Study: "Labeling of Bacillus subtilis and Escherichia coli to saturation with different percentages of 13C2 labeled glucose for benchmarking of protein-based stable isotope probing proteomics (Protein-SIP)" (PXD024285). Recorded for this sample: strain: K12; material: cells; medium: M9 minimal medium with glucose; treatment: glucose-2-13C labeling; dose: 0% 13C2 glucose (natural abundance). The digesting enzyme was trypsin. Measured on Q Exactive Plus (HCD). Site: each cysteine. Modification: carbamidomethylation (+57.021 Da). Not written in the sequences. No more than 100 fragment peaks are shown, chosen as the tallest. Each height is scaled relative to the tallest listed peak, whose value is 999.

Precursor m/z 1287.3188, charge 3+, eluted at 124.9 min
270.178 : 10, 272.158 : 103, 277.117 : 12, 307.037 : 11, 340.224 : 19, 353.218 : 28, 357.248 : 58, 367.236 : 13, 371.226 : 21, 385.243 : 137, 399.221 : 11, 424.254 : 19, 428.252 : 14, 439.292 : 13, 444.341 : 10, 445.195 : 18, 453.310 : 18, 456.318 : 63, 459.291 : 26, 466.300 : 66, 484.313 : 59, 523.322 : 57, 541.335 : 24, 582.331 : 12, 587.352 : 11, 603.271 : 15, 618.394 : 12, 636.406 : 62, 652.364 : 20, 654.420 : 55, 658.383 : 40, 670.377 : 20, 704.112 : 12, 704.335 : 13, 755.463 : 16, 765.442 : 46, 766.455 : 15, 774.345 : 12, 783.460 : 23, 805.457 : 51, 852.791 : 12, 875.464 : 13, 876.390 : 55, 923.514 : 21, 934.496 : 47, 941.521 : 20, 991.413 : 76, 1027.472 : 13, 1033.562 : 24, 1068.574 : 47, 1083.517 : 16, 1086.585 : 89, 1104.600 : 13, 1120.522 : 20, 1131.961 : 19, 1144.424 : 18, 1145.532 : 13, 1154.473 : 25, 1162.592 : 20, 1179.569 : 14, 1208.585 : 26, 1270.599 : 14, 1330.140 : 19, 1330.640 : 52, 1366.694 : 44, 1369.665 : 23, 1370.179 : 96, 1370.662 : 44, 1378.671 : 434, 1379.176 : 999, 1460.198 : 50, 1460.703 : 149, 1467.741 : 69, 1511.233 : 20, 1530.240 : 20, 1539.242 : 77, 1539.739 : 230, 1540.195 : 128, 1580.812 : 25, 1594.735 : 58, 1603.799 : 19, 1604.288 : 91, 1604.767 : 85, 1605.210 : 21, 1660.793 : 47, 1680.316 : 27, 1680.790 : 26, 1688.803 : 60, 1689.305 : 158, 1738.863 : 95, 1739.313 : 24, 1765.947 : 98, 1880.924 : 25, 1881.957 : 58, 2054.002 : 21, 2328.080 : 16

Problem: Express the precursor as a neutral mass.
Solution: By the relation M = (m/z − 1.00728) × 3, M is 3858.935 Da.

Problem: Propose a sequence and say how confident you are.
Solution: GTLLVGLEGTYPPFSFQGDDGKLTGFEVEFAQQLAK - confident, 98%

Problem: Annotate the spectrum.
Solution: 270.178 [internal LVG] | 272.158 [b3+] | 277.117 [internal FE] | 357.248 [a4+] | 367.236 [b4-H2O+] | 385.243 [b4+] | 399.221 [internal VGLE] | 456.318 [a5+] | 459.291 [y4+] | 466.300 [b5-H2O+] | 484.313 [b5+] | 523.322 [b6-H2O+] | 541.335 [b6+] | 587.352 [y5+] | 636.406 [b7-H2O+] | 654.420 [b7+] | 658.383 [y6+] | 704.335 [internal PPFSFQ] | 755.463 [a8+] | 765.442 [b8-H2O+] | 783.460 [b8+] | 805.457 [y7+] | 923.514 [b10-H2O+] | 934.496 [y8+] | 941.521 [b10+] | 1033.562 [y9+] | 1086.585 [b11-H2O+] | 1104.600 [b11+] | 1162.592 [y10+] | 1330.140 [y24++] | 1330.640 [y24++ isotope] | 1366.694 [y12+] | 1369.665 [y25-H2O++] | 1370.179 [y25-NH3++] | 1378.671 [y25++] | 1379.176 [y25++ isotope] | 1460.198 [y26++] | 1460.703 [y26++ isotope] | 1467.741 [y13+] | 1530.240 [y28-H2O++] | 1539.242 [y28++] | 1539.739 [y28++ isotope] | 1580.812 [y14+] | 1594.735 [y29-H2O++] | 1603.799 [y29++] | 1680.316 [y31-NH3++] | 1688.803 [y31++] | 1689.305 [y31++ isotope] | 1765.947 [y16+]

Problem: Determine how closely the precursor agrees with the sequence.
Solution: Calculated m/z 1287.3192 implies an error of -0.3 ppm.

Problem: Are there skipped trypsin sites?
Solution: Yes: after K22 (1 in all).